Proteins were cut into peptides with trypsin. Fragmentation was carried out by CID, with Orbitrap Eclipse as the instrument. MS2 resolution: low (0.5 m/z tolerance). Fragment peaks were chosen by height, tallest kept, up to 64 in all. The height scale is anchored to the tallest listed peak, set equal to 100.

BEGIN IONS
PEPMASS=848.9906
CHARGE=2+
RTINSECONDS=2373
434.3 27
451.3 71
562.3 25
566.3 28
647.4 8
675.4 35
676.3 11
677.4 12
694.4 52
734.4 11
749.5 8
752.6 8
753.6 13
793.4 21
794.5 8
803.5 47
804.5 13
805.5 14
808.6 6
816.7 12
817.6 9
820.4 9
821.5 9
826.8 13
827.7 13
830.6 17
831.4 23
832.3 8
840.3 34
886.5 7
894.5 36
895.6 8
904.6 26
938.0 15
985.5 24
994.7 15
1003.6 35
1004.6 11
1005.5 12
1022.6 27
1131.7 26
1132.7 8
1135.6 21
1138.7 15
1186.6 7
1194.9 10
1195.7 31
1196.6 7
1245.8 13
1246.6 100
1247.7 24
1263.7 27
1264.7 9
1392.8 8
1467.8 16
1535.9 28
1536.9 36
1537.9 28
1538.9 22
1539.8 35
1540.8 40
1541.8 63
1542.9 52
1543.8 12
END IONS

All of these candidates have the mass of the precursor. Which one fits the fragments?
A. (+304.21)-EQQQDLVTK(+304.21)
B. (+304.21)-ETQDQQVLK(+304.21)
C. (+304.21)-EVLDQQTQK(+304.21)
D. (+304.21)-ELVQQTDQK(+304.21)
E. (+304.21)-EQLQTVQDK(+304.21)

Option E. Match counts for b and y ions: 6 for A, 4 for B, 5 for C, 6 for D and 16 for E.

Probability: 99%
Matched peaks: 434.3 [b(1)], 451.3 [y(1)], 562.3 [b(2)], 566.3 [y(2)], 647.4 [a(3)], 675.4 [b(3)], 676.3 [b(3) isotope], 677.4 [y(3)-17], 694.4 [y(3)], 793.4 [y(4)], 794.5 [y(4) isotope], 803.5 [b(4)], 804.5 [b(4) isotope], 840.3 [precursor-18(2+)], 886.5 [b(5)-18], 894.5 [y(5)], 895.6 [y(5) isotope], 904.6 [b(5)], 985.5 [b(6)-18], 1003.6 [b(6)], 1005.5 [y(6)-17], 1022.6 [y(6)], 1131.7 [b(7)], 1132.7 [b(7) isotope], 1135.6 [y(7)], 1246.6 [b(8)], 1247.7 [b(8) isotope], 1263.7 [y(8)], 1264.7 [y(8) isotope]